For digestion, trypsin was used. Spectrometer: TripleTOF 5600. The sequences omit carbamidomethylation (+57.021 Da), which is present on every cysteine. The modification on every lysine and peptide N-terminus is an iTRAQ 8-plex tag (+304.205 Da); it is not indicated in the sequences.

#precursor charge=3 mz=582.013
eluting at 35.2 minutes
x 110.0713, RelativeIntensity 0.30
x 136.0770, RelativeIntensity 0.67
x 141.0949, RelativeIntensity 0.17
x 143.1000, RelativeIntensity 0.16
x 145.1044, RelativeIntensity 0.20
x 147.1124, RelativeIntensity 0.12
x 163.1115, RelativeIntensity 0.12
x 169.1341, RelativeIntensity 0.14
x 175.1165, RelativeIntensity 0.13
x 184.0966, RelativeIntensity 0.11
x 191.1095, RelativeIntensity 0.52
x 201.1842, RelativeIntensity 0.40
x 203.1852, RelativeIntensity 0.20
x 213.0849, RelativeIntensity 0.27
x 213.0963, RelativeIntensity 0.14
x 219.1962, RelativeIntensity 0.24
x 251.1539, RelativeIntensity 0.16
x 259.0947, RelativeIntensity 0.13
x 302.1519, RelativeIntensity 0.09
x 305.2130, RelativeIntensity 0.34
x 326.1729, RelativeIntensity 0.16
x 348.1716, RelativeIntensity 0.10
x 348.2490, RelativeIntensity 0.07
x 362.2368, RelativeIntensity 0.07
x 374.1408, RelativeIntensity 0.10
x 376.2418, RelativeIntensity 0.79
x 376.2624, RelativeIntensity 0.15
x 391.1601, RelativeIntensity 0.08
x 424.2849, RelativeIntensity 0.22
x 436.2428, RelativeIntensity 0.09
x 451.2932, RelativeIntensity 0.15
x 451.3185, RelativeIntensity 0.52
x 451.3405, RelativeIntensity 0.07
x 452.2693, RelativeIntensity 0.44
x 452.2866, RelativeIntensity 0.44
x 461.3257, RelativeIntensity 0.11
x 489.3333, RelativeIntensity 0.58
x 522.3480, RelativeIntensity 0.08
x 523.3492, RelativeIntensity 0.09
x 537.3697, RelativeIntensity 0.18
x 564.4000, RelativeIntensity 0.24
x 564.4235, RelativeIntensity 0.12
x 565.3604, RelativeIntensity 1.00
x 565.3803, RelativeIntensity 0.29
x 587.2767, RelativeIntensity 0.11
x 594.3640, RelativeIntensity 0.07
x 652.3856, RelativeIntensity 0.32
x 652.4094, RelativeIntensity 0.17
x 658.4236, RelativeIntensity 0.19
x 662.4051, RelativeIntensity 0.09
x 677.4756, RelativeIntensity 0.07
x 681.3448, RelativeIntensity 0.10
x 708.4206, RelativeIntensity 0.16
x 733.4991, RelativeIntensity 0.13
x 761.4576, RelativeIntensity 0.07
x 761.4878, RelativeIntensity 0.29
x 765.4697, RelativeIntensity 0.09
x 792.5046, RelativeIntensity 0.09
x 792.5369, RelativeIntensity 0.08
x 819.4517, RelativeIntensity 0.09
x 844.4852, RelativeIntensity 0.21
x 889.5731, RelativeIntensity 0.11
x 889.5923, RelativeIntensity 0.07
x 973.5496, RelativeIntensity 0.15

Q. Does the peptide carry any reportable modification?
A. Negative.

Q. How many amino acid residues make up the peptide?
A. Number of residues: 10.

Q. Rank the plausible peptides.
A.
1. FLPVFQDAAK (confidence 0.99)

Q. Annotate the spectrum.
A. b2 565.3604, y1 451.3185, b1 452.2866, intact tag 305.2130, b4 761.4878, a1 424.2849, a2 537.3697, y4 708.4206, y5-NH3 819.4517, b3 662.4051, y2 522.3480, FQD internal 391.1601

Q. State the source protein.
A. Protein disulfide-isomerase (Ahy_B08g094091, A0A444Y833), residues 341 to 350; number of other genes with the same peptide: 1.

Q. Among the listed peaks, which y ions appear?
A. y1, y2 and y4.